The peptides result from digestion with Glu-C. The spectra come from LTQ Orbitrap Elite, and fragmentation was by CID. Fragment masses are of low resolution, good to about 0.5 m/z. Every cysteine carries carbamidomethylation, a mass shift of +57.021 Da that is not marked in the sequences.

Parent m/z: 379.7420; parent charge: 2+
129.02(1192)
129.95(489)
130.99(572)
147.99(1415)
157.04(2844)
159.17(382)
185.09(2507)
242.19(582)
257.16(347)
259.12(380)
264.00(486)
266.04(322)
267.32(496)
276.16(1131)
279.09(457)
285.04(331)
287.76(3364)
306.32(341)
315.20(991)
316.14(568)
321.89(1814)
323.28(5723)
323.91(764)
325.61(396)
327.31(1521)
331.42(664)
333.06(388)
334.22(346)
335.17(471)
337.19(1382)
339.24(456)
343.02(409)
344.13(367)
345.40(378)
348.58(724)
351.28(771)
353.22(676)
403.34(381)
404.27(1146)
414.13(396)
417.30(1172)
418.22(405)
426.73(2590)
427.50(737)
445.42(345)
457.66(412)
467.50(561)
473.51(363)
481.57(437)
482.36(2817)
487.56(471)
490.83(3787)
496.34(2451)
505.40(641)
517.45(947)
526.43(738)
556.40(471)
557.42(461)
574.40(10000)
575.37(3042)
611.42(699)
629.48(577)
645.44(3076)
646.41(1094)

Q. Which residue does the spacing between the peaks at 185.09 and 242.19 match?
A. For a gap of 57.10, the match is glycine (G), with residue mass 57.02.

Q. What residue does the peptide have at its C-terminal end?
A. It is glutamate (E).

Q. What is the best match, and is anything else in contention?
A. LAGIKKE (99%)

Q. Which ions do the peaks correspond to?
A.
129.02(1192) [?]
129.95(489) [?]
130.99(572) [?]
147.99(1415) [y1]
157.04(2844) [a2]
159.17(382) [?]
185.09(2507) [b2]
242.19(582) [b3]
257.16(347) [?]
259.12(380) [?]
264.00(486) [?]
266.04(322) [?]
267.32(496) [?]
276.16(1131) [y2]
279.09(457) [?]
285.04(331) [?]
287.76(3364) [y5(2+)]
306.32(341) [?]
315.20(991) [?]
316.14(568) [?]
321.89(1814) [?]
323.28(5723) [y6(2+)]
323.91(764) [?]
325.61(396) [?]
327.31(1521) [?]
331.42(664) [?]
333.06(388) [?]
334.22(346) [?]
335.17(471) [?]
337.19(1382) [b4-H2O]
339.24(456) [?]
343.02(409) [?]
344.13(367) [?]
345.40(378) [?]
348.58(724) [?]
351.28(771) [?]
353.22(676) [?]
403.34(381) [?]
404.27(1146) [y3]
414.13(396) [?]
417.30(1172) [?]
418.22(405) [?]
426.73(2590) [?]
427.50(737) [?]
445.42(345) [?]
457.66(412) [?]
467.50(561) [?]
473.51(363) [?]
481.57(437) [?]
482.36(2817) [?]
487.56(471) [?]
490.83(3787) [?]
496.34(2451) [?]
505.40(641) [?]
517.45(947) [y4]
526.43(738) [?]
556.40(471) [y5-H2O]
557.42(461) [?]
574.40(10000) [y5]
575.37(3042) [y5 isotope]
611.42(699) [b6]
629.48(577) [?]
645.44(3076) [y6]
646.41(1094) [y6 isotope]

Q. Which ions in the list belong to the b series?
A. b2, b3 and b6.

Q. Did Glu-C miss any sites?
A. No.

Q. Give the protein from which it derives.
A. Heat shock protein homolog pss1 (pss1, O59838), residues 329 to 335.